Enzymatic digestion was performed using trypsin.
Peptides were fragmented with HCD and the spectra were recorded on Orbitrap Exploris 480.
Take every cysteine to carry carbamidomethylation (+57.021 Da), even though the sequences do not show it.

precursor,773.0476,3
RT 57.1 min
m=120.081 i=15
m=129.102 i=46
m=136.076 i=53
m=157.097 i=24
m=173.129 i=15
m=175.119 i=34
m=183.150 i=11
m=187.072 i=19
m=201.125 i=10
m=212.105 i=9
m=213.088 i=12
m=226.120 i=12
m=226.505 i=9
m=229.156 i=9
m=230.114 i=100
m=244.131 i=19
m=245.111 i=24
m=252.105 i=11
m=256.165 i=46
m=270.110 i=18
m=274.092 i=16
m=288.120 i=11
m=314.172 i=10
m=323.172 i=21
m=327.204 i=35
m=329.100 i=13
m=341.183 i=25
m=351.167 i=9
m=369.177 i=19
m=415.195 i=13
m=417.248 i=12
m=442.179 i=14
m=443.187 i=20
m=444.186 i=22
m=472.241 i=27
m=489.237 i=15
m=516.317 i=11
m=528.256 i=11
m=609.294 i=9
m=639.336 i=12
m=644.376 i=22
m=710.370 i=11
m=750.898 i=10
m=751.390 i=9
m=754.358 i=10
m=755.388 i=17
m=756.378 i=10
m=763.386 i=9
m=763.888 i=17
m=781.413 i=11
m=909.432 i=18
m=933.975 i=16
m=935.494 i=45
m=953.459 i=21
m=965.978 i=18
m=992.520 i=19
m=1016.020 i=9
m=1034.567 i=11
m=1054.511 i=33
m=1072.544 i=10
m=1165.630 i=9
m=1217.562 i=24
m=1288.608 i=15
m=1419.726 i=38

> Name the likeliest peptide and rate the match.
EGTVIM[+15.9949]NHPNSSVYQQVIER - almost certain

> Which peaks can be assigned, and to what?
136.08 is immonium Y, 175.12 is y1, 187.07 is b2, 270.11 is b3-H2O, 288.12 is b3, 369.18 is b4-H2O, 417.25 is y3, 516.32 is y4, 644.38 is y5, 710.37 is y12++, 909.43 is y15++, 933.98 is y16-CH4SO++, 935.49 is y7, 965.98 is y16++, 1034.57 is y8, 1419.73 is y12

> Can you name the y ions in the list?
y1, y3, y4, y5, y7, y8, y12, y15 and y16.

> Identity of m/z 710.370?
The ion at m/z 710.370 is y12++, corresponding to the last 12 residues (PNSSVYQQVIER), charge 2+.

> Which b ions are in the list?
b2 and b3.